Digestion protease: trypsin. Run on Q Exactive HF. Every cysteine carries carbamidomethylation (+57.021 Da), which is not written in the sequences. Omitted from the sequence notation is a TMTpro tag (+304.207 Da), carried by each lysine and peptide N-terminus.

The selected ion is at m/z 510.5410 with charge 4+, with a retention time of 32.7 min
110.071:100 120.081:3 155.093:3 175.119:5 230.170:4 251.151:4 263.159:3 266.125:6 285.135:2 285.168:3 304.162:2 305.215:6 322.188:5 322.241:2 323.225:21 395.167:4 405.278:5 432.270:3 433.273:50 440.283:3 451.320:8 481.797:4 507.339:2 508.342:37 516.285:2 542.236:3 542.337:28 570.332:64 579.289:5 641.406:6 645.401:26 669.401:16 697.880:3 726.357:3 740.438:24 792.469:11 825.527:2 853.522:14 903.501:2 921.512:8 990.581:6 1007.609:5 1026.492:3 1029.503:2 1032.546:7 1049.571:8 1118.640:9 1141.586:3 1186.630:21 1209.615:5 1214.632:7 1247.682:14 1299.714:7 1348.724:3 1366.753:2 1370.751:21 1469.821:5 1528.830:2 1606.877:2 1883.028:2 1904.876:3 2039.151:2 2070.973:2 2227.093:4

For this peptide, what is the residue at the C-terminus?
Lysine [K].

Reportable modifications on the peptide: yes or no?
No modification to report.

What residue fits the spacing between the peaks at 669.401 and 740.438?
Subtraction gives 71.037, which matches the residue mass of alanine (A) (71.037).

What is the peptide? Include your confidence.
{"QHVALHQEFHGK": "99%"}

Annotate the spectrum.
- 451.320: y1
- 508.342: y2
- 645.401: y3
- 792.469: y4
- 921.512: y5
- 1049.571: y6
- 1186.630: y7
- 1299.714: y8
- 1370.751: y9
- 1469.821: y10
- 1606.877: y11
- 433.273: b1
- 570.332: b2
- 669.401: b3
- 740.438: b4
- 853.522: b5
- 990.581: b6
- 1118.640: b7
- 1247.682: b8
- 697.880: b9^2+
- 903.501: y5-H2O
- 1032.546: y6-NH3
- 516.285: y6-H2O^2+
- 405.278: a1
- 542.337: a2
- 641.406: a3
- 825.527: a5
- 2039.151: p
- 251.151: int LH
- 266.125: int HQ
- 285.135: int FH
- 322.188: int ALH
- 395.167: int HQE
- 542.236: int HQEF
- 110.071: Imm-H
- 120.081: Imm-F
- 305.215: cleaved tag

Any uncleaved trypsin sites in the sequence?
Count: 0.

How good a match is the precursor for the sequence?
Compared with the calculated m/z (510.5412), the error amounts to -0.4 ppm.

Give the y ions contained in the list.
y1, y2, y3, y4, y5, y6, y7, y8, y9, y10 and y11.

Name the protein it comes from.
Protein FMC1 homolog (Fmc1, Q4G012), residues 75 to 86.